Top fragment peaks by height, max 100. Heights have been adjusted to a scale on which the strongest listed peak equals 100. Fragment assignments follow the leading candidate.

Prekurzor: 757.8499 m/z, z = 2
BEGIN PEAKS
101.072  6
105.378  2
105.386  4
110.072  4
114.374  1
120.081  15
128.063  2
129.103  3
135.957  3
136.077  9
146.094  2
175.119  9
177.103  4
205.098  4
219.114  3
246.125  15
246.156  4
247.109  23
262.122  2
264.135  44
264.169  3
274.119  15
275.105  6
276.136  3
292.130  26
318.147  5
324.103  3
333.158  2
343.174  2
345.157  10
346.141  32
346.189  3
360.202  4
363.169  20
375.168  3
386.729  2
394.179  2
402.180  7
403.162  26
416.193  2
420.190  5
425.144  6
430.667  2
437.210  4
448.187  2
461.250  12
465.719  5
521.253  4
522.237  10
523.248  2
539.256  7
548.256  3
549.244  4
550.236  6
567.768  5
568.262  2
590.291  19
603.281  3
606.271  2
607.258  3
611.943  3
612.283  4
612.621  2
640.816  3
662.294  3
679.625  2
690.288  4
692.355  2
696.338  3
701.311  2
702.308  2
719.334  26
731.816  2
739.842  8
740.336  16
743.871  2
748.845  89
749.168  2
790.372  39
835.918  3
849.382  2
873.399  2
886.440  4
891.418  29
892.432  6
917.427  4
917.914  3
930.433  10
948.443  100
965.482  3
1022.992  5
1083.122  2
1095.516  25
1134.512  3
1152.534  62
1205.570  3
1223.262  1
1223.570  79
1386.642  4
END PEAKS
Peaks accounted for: y1 = 175.119 | y2 = 246.156 | y3 = 360.202 | y4 = 461.250 | y5 = 590.291 | y6 = 719.334 | y7 = 790.372 | y8 = 891.418 | y9 = 948.443 | y10 = 1095.516 | y10++ = 548.256 | y11 = 1152.534 | y12 = 1223.570 | y12++ = 612.283 | y13 = 1386.642 | b2 = 292.130 | b3 = 363.169 | b4 = 420.190 | y3-NH3 = 343.174 | y6-NH3 = 702.308 | y8-H2O = 873.399 | y8-H2O++ = 437.210 | y9-H2O = 930.433 | y9-H2O++ = 465.719 | y10-H2O++ = 539.256 | y11-H2O = 1134.512 | y11-H2O++ = 567.768 | y11-NH3++ = 568.262 | y12-H2O = 1205.570 | y12-H2O++ = 603.281 | b2-H2O = 274.119 | b2-NH3 = 275.105 | b3-H2O = 345.157 | b3-NH3 = 346.141 | b4-H2O = 402.180 | b4-NH3 = 403.162 | b5-H2O = 549.244 | b5-NH3 = 550.236 | b6-H2O = 606.271 | b6-NH3 = 607.258 | a1 = 101.072 | a2 = 264.135 | parent-H2O++ = 748.845 | internal GF-CO = 177.103 | internal GF = 205.098 | internal GFG = 262.122 | internal AGF = 276.136 | internal AGFG = 333.158 | Imm-F = 120.081 | Imm-Y = 136.077
Best match: QYAGFGTAEETNAR
Match confidence: 0.99
Next best: none close
Monoisotopic mass: 1513.6797 Da; Precursor mass error: +3.6 ppm; Backbone bonds with an ion: 13 of 13; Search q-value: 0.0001; From protein: methylmalonyl-CoA mutase (SAMN02745219_00420, A0A1M6BJS7); Position in protein: 87-100; Precursor neutral mass: 1513.685 Da; Order not shown by the fragments: none

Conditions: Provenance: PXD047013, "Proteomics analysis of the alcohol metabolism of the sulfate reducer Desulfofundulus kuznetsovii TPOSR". The biological source of the sample is Desulfofundulus sp. TPOSR. Sample details: strain: TPOSR (DSM 110707); genome: GCF_011393055.1; material: cells; treatment: lactate (20 mM) as electron donor; time: mid-exponential phase. Digest: trypsin. Peptides were fragmented with HCD and the spectra were recorded on Orbitrap Exploris 480.